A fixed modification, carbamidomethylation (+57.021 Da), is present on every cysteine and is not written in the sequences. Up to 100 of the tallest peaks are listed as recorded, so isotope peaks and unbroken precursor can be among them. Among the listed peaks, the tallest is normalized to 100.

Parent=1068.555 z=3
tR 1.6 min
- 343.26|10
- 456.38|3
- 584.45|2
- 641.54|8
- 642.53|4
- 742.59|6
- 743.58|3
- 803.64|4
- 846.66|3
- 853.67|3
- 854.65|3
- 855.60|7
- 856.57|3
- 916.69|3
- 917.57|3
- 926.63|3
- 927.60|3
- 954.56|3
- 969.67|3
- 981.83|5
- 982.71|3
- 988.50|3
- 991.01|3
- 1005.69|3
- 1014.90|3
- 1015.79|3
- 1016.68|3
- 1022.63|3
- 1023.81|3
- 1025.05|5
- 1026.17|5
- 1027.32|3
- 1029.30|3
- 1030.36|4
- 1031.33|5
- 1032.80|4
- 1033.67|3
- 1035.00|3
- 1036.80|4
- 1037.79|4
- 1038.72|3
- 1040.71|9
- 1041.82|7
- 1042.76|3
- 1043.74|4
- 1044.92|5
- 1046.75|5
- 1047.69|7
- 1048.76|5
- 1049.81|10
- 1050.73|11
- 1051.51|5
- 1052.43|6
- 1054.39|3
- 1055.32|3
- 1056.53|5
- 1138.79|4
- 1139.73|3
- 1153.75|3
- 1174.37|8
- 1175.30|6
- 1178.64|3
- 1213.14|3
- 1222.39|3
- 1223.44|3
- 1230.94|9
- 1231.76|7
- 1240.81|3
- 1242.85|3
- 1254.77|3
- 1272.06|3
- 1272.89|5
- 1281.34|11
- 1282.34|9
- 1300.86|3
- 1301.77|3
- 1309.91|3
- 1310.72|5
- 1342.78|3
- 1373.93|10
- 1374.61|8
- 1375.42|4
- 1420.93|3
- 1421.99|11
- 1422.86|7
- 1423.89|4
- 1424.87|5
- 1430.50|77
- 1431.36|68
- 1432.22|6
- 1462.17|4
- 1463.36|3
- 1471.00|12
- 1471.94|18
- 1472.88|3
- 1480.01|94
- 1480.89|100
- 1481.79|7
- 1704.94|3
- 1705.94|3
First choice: LENEREASHFNAAPRLTLLDGNAMPIPVK
ID confidence: 85%
Lower-ranked matches: nothing close
Chemical formula: C140H227N41O43S
Calculated monoisotopic mass: 3202.6557 Da
Order taken from the database: L1-E2, N3-D20, G21-P25, V28-K29
Matched peaks: 343.26 y3, 456.38 y4, 926.63 y9, 1480.89 y27(2+), 1480.01 b27(2+), 1471.00 b27-H2O(2+)

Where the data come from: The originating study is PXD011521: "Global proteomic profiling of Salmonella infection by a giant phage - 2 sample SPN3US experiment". Proteins were digested with trypsin. What were the spectra measured on? LTQ Orbitrap Velos. Fragment masses are of low resolution, good to about 0.5 m/z.